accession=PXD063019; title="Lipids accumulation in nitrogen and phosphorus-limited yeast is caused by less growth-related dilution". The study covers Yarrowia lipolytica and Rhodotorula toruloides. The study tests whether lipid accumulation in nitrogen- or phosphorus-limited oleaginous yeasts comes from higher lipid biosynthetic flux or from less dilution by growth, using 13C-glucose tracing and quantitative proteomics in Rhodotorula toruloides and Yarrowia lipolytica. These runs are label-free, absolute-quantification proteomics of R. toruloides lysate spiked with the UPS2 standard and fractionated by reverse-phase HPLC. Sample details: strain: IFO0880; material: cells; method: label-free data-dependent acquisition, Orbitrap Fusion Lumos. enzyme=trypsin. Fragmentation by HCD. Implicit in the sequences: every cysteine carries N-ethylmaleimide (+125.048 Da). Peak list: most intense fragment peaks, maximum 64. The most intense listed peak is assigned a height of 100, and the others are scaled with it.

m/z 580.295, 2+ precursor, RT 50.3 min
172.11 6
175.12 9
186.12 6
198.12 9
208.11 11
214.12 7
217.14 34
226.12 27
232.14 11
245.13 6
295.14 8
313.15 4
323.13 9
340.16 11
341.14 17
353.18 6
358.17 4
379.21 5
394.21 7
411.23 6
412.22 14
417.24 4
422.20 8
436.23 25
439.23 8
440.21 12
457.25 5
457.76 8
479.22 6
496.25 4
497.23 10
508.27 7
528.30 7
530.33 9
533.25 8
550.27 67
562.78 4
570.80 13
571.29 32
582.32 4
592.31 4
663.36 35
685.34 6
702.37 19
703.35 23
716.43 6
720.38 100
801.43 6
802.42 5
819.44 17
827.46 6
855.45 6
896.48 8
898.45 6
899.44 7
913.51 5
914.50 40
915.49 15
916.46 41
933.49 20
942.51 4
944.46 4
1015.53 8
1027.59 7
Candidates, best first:
  GSVN(-nh3)VGINGFGR - moderate
Observed mass: 1158.575 Da
Assignments: 175.12 (y1), 226.12 (b3-H2O), 232.14 (y2), 313.15 (a4), 323.13 (b4-H2O), 341.14 (b4), 353.18 (internal VN(-nh3)VG), 379.21 (y3), 412.22 (a5), 422.20 (b5-H2O), 436.23 (y4), 440.21 (b5), 479.22 (b6-H2O), 497.23 (b6), 508.27 (y10²⁺), 533.25 (y5-NH3), 550.27 (y5), 571.29 (precursor-H2O²⁺), 592.31 (b7-H2O), 663.36 (y6), 703.35 (y7-NH3), 720.38 (y7), 802.42 (y8-NH3), 819.44 (y8), 899.44 (y9-NH3), 916.46 (y9), 1015.53 (y10)